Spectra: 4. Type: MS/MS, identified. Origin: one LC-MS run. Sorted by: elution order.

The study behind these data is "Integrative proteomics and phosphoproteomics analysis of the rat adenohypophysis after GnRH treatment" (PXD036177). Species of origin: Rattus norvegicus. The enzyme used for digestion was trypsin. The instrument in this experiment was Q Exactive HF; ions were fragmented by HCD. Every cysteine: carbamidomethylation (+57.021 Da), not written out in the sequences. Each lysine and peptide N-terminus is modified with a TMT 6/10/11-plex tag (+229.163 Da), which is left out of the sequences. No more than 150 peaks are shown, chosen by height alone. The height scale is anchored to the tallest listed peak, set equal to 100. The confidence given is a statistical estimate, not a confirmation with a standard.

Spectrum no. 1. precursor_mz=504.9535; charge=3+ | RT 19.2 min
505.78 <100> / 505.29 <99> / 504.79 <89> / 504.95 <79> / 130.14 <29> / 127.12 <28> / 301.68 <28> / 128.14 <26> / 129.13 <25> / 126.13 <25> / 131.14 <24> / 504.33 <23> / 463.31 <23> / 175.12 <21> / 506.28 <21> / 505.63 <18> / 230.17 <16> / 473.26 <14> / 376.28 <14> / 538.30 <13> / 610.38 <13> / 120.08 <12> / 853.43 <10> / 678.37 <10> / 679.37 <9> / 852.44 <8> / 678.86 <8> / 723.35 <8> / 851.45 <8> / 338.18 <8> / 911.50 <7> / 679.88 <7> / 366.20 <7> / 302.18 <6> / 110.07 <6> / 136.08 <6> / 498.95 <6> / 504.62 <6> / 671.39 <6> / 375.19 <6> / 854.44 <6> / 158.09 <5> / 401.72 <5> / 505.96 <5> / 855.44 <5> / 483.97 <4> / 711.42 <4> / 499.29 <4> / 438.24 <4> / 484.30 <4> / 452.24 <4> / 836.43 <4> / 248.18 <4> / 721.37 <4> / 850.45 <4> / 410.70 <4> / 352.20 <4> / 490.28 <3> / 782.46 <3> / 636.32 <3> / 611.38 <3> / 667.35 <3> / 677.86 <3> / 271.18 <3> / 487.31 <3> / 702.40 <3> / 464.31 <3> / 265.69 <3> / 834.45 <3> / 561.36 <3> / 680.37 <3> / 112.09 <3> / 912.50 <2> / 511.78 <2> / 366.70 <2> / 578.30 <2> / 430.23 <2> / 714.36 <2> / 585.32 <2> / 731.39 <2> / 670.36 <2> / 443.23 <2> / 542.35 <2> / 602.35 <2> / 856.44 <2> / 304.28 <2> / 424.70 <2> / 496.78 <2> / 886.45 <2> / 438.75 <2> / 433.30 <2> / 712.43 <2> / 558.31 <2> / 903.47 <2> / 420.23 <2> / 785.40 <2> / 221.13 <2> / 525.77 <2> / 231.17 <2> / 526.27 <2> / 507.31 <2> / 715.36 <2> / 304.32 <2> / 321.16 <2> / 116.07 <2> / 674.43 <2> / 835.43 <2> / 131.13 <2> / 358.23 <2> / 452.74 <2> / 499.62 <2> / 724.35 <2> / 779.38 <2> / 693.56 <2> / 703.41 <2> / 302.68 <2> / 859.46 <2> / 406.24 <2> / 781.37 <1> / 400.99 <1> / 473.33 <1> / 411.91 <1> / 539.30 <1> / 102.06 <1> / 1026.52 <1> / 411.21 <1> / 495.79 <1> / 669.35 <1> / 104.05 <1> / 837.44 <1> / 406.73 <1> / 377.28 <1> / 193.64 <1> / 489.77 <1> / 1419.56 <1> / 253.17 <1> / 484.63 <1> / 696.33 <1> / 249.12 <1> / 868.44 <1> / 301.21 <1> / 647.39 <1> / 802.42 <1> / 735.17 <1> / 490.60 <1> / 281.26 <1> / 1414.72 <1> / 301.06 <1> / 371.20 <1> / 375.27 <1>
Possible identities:
#1 RTDEATFSK (prob. 0.99)
Peak identities:
y1: 376.28
y2: 463.31
y3: 610.38
y4: 711.42
y5: 782.46
y6: 911.50
y7: 1026.52
b1^2: 193.64
b3: 602.35
b3^2: 301.68
b4: 731.39
b4^2: 366.20
b5: 802.42
b5^2: 401.72
b6: 903.47
b6^2: 452.24
b7^2: 525.77
b3-NH3: 585.32
b4-NH3: 714.36
b5-NH3: 785.40
b6-NH3: 886.45
b6-H2O^2: 443.23
prec-H2O^3: 498.95
prec^3: 504.95
immonium E: 102.06
immonium R-NH3: 112.09
immonium F: 120.08
tag ion: 230.17
reporter ion: 126.13
reporter ion: 127.12
reporter ion: 128.14
reporter ion: 129.13
reporter ion: 130.14
reporter ion: 131.14
tag ion M+1: 231.17
b3^2 M+1: 302.18
b3^2 M+2: 302.68
b4^2 M+1: 366.70
y1 M+1: 377.28
b6^2 M+1: 452.74
y2 M+1: 464.31
prec-H2O^3 M+1: 499.29
prec-H2O^3 M+2: 499.62
prec^3 M+1: 505.29
prec^3 M+2: 505.63
y3 M+1: 611.38
y4 M+1: 712.43
b4-NH3 M+1: 715.36

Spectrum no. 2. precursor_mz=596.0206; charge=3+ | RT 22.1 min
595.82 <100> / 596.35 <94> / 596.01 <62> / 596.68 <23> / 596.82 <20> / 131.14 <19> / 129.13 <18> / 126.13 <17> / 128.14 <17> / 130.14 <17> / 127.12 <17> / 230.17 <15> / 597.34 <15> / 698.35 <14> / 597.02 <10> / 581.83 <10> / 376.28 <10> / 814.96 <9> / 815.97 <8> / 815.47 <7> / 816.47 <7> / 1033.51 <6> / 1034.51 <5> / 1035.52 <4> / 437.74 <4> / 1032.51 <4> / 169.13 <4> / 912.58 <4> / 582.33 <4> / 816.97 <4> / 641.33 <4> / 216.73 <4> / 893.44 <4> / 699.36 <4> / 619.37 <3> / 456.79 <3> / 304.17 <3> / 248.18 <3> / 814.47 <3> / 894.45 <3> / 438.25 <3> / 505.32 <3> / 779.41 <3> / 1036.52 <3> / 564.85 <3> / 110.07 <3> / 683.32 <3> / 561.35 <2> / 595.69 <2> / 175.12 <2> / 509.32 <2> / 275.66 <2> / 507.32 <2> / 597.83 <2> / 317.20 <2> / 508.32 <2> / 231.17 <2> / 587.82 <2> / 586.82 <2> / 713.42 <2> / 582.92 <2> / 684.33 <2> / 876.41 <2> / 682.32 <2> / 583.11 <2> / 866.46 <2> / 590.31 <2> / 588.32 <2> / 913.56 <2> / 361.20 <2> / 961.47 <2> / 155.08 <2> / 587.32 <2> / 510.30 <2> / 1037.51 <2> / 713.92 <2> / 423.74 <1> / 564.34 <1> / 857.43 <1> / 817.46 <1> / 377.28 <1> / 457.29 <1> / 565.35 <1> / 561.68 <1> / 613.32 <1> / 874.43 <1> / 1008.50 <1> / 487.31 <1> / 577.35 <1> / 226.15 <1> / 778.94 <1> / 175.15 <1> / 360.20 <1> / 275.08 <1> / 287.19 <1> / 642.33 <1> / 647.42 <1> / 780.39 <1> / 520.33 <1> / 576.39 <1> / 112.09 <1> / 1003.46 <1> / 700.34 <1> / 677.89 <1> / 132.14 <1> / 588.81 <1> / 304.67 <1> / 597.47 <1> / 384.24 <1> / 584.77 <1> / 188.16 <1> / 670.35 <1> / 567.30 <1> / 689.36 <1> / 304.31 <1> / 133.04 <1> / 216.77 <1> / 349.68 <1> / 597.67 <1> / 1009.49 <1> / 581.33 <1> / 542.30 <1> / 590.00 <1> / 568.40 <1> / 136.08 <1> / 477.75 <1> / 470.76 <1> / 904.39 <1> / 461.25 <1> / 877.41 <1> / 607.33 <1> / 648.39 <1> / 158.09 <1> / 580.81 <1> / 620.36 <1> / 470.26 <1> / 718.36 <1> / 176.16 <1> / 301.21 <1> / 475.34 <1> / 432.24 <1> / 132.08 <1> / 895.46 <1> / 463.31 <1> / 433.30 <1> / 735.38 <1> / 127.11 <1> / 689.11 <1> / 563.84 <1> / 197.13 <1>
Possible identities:
#1 MASAQRPPAATVK (prob. 0.99)
Peak identities:
y1: 376.28
y2: 475.34
y3: 576.39
y4: 647.42
y7: 912.58
y7^2: 456.79
y11^2: 677.89
y12^2: 713.42
b1: 361.20
b2: 432.24
b4: 590.31
b5: 718.36
b6^2: 437.74
b6-NH3: 857.43
b7-NH3^2: 477.75
prec-H2O^3: 590.00
prec^3: 596.01
immonium R-NH3: 112.09
tag ion: 230.17
reporter ion: 126.13
reporter ion: 127.12
reporter ion: 128.14
reporter ion: 129.13
reporter ion: 130.14
reporter ion: 131.14
reporter ion M+1: 132.14
tag ion M+1: 231.17
y1 M+1: 377.28
b6^2 M+1: 438.25
prec^3 M+1: 596.35
prec^3 M+2: 596.68
prec^3 M+3: 597.02

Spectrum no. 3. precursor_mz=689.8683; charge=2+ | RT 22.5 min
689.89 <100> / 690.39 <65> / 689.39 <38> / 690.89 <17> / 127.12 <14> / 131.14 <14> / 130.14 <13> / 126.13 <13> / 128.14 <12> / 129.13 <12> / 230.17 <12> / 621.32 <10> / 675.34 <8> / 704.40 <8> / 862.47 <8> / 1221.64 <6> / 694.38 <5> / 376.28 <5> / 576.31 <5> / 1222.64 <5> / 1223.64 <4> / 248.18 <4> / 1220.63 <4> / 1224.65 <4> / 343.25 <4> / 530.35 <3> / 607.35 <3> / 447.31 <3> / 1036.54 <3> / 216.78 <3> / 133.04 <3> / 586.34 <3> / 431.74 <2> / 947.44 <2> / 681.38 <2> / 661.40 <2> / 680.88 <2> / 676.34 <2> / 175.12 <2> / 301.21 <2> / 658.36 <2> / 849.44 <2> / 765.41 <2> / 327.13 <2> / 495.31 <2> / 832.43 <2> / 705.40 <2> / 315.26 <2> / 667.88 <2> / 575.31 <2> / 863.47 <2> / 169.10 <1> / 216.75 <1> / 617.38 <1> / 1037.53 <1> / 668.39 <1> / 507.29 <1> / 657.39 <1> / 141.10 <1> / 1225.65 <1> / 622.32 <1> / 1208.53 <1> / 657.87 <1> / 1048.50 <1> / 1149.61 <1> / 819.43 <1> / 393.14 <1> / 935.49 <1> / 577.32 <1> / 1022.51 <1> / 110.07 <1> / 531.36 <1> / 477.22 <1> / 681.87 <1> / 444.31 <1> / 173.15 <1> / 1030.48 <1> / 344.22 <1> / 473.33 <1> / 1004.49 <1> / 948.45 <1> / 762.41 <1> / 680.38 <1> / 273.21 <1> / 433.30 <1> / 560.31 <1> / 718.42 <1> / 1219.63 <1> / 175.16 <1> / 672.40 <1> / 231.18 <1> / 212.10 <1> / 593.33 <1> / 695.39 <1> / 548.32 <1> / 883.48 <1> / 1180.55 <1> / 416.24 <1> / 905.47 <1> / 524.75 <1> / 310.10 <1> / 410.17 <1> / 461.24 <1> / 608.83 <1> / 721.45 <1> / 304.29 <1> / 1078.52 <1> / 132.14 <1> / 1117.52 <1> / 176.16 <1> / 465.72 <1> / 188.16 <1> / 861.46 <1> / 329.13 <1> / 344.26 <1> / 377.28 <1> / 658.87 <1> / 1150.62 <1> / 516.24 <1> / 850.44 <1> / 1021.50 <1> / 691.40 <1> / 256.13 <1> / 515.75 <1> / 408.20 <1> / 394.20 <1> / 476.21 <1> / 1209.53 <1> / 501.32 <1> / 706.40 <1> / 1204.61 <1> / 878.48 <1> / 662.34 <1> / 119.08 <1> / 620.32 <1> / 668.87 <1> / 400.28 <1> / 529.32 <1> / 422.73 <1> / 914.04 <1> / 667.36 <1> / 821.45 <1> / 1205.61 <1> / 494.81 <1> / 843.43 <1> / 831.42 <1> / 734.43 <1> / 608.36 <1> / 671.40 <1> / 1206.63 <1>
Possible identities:
#1 ACVDPACK (prob. 0.98)
Peak identities:
y1: 376.28
y3: 607.35
y4: 704.40
y5: 819.43
y7: 1078.52
b1: 301.21
b2: 461.24
b3: 560.31
b4: 675.34
b6: 843.43
a1: 273.21
immonium C(cam): 133.04
tag ion: 230.17
reporter ion: 126.13
reporter ion: 127.12
reporter ion: 128.14
reporter ion: 129.13
reporter ion: 130.14
reporter ion: 131.14
reporter ion M+1: 132.14
tag ion M+1: 231.18
y1 M+1: 377.28
b4 M+1: 676.34
y4 M+1: 705.40
y4 M+2: 706.40
Probably mixed in: ITGCTSPGK, charge 2, m/z 689.89; its peaks: y2 433.30, b2 444.31, b3 501.32, y3 530.35, y4 617.38, b6 849.44, y7 935.49, y8 1036.54

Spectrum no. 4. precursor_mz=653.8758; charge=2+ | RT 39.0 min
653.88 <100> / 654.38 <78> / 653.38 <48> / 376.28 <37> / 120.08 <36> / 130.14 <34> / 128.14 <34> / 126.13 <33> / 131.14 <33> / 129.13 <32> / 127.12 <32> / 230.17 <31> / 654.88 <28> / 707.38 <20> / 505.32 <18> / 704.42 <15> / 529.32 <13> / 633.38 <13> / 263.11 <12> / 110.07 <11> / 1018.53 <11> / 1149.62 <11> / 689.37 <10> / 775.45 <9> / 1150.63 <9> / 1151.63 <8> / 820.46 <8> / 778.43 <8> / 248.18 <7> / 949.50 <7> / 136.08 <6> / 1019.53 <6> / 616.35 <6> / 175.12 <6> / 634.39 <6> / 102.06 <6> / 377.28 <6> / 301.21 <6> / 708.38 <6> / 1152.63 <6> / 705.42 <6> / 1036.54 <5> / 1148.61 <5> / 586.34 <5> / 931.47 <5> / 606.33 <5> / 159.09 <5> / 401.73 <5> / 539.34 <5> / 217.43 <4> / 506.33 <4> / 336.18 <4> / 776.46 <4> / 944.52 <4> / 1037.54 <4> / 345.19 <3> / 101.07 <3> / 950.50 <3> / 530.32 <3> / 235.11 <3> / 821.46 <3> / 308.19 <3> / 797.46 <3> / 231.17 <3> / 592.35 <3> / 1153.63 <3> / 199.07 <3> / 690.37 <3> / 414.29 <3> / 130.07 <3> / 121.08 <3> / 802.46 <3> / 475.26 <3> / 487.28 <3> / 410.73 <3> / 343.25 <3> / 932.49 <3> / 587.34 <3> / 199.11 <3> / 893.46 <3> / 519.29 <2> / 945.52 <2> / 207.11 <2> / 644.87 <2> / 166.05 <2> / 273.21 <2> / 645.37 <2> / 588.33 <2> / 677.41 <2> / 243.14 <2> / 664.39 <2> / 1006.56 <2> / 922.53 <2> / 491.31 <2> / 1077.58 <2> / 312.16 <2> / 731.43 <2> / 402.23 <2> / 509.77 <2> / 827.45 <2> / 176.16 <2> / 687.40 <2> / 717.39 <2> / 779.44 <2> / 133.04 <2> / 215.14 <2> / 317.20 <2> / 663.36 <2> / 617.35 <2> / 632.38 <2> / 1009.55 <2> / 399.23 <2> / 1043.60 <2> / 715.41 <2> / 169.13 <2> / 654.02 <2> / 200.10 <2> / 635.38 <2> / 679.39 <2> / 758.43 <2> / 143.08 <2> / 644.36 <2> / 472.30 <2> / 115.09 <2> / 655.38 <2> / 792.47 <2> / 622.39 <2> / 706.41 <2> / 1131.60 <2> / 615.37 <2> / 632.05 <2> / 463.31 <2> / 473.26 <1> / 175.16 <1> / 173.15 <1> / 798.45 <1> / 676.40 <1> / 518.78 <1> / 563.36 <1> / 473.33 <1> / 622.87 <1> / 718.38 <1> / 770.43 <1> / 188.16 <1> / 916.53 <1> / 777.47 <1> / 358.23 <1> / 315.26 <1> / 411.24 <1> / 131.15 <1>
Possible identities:
#1 ALDWTDK (prob. 0.99)
Peak identities:
y1: 376.28
y2: 491.31
y3: 592.35
y4: 778.43
y5: 893.46
b1: 301.21
b2: 414.29
b3: 529.32
b4: 715.41
b6: 931.47
a1: 273.21
prec-H2O^2: 644.87
prec^2: 653.88
immonium W: 159.09
tag ion: 230.17
reporter ion: 126.13
reporter ion: 127.12
reporter ion: 128.14
reporter ion: 129.13
reporter ion: 130.14
reporter ion: 131.14
reporter ion: 131.15
tag ion M+1: 231.17
y1 M+1: 377.28
b3 M+1: 530.32
prec^2 M+1: 654.38
prec^2 M+2: 654.88
prec^2 M+3: 655.38
y4 M+1: 779.44
Probably mixed in: STTSTIESFAAQEK, charge 3, m/z 653.36; its peaks: y2 505.32, b4 606.33, y3 633.38, y4 704.42, b5 707.38, y5 775.45, b6 820.46, b7 949.50, y7 1009.55, b8 1036.54